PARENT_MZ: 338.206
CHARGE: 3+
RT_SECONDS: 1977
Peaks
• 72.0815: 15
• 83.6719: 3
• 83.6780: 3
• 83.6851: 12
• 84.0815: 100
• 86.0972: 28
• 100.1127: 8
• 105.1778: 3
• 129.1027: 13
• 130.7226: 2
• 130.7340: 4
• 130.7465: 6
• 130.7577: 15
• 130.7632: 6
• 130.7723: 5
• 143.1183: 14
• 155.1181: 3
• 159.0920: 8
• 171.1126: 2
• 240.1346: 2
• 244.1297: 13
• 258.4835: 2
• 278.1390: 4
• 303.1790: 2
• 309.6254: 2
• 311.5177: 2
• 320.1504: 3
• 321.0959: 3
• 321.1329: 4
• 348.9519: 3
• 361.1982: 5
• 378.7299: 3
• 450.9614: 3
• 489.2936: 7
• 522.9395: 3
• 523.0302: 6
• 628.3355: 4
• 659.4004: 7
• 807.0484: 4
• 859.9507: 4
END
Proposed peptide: KAGPGLKRW 99%
Modified residues: none
Theoretical neutral mass: 1011.5978 Da
Matched intensity: 48%
Bond coverage: 4 of 8
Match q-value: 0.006
Observed mass: 1011.596 Da
Fragment matches: 84.0815: imm(K-NH3) | 86.0972: imm(L/I) | 159.0920: imm(W) | 240.1346: b3-NH3 | 361.1982: y2 | 378.7299: y6++ | 489.2936: y3 | 659.4004: y5

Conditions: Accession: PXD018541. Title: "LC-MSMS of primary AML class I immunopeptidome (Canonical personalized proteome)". In terms of species, the sample is from Homo sapiens. Note that the peptides were measured with no protease digestion. Analysis was carried out on Q Exactive HF.